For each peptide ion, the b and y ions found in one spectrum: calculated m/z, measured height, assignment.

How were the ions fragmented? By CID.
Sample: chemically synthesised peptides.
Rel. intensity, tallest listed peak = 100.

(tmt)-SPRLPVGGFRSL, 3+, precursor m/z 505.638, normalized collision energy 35
285.682 100 b3++
317.202 27 b1
342.224 18 b4++
368.211 9 y7++
416.737 27 y8++
440.284 18 b6++
497.306 18 b8++
570.356 36 b3
579.325 27 y5
599.856 18 y11++
636.346 91 y6
735.415 18 y7
832.468 55 y8
945.552 9 y9

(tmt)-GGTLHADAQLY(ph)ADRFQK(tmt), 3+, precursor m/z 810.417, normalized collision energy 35
287.192 2 b1
344.213 2 b2
348.206 3 b5++
376.276 27 y1
383.724 4 b6++
404.256 46 y4++
441.238 12 b7++
445.261 12 b3
461.769 4 y5++
476.756 7 b8++
497.288 6 y6++
504.334 10 y2
540.785 13 b9++
558.345 18 b4
597.327 5 b10++
618.802 4 y7++
651.403 19 y3
675.344 10 y8++
695.404 20 b5
718.842 13 b11++
739.374 8 y9++
754.361 6 b12++
766.441 50 b6
774.892 100 y10++
832.406 14 y11++
867.924 23 y12++
881.468 74 b7
889.925 8 b14++
922.531 2 y5
936.454 13 y13++
952.505 7 b8
963.459 6 b15++
992.996 5 y14++
993.568 7 y6
1027.488 23 b16++
1043.520 4 y15++
1072.030 4 y16++
1080.564 13 b9
1193.648 3 b10
1236.598 3 y7
1349.682 2 y8
1436.677 1 b11
1548.777 3 y10
1622.741 8 b13

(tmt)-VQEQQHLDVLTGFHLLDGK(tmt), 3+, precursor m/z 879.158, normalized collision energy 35
329.239 6 b1
376.276 29 y1
433.297 76 y2
456.279 10 y6++
457.297 8 b2
490.262 25 b6++
529.813 4 y7++
546.804 16 b7++
548.324 31 y3
558.324 8 y8++
586.340 12 b3
604.317 67 b8++
608.848 6 y9++
653.851 67 b9++
661.408 59 y4
665.390 8 y10++
710.393 35 b10++
714.398 24 b4
760.917 8 b11++
772.438 10 y12++
774.492 53 y5
789.428 37 b12++
828.980 10 y13++
842.457 29 b5
862.962 14 b13++
897.509 8 y14++
911.551 45 y6
931.492 88 b14++
961.539 4 y15++
979.516 18 b6
988.034 61 b15++
1025.568 6 y16++
1044.576 37 b16++
1058.620 14 y7
1090.089 4 y17++
1092.600 16 b7
1102.089 100 b17++
1115.641 27 y8
1130.600 18 b18++
1154.118 12 y18++
1207.627 27 b8
1216.689 25 y9
1306.695 10 b9
1329.773 14 y10
1419.779 8 b10
1428.841 6 y11
1520.827 2 b11
1543.868 4 y12
1724.917 8 b13

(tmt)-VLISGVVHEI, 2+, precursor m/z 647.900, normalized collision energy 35
329.239 2 b1
398.203 15 y3
442.323 2 b2
497.272 4 y4
517.832 55 b8++
555.407 4 b3
582.353 100 b9++
699.460 5 b5
740.394 2 y7
798.529 23 b6
897.597 57 b7
966.562 2 y9
1034.656 2 b8

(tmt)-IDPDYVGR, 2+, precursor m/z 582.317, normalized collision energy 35
175.119 1 y1
343.254 4 b1
458.281 95 b2
494.272 54 y4
670.361 45 b4
706.352 100 y6
821.379 5 y7
833.424 5 b5
932.493 5 b6
989.514 4 b7

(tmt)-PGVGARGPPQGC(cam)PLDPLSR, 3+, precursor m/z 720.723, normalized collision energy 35
384.244 1 b2
472.288 37 y4
483.313 1 b3
573.833 1 b10++
668.838 2 y12++
682.359 3 b12++
697.348 1 y13++
700.399 7 y6
787.427 3 b14++
797.452 2 y7
839.428 2 y16++
844.941 100 b15++
993.525 1 b18++

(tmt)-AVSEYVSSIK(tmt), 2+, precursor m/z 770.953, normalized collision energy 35
301.207 42 b1
376.276 56 y1
400.276 40 b2
487.308 21 b3
489.360 26 y2
576.392 36 y3
616.350 73 b4
663.424 100 y4
779.414 52 b5
878.482 66 b6
925.556 67 y6
965.514 26 b7
1052.546 14 b8
1054.598 22 y7
1141.630 73 y8
1165.630 8 b9
1240.699 33 y9

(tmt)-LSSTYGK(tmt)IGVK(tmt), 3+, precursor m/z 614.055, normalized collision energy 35
188.642 3 y1++
343.254 26 b1
376.276 40 y1
430.286 11 b2
475.344 10 y2
501.857 11 y5++
517.318 7 b3
530.368 24 y6++
532.366 60 y3
598.358 100 b7++
618.366 6 b4
645.450 34 y4
654.900 36 b8++
662.424 23 y8++
683.411 32 b9++
705.940 36 y9++
732.945 42 b10++
749.456 80 y10++
781.429 8 b5
838.451 5 b6
1059.729 5 y6
1195.709 3 b7
1222.792 3 y7
1308.793 6 b8
1464.883 1 b10

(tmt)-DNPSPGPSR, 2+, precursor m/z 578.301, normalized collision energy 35
175.119 6 y1
300.659 1 y6++
345.197 92 b1
359.204 4 y3
406.206 1 y8++
416.225 5 y4
459.240 50 b2
513.278 31 y5
556.293 21 b3
600.310 6 y6
643.325 86 b4
697.363 75 y7
740.378 2 b5
797.399 24 b6
811.406 100 y8
981.484 15 b8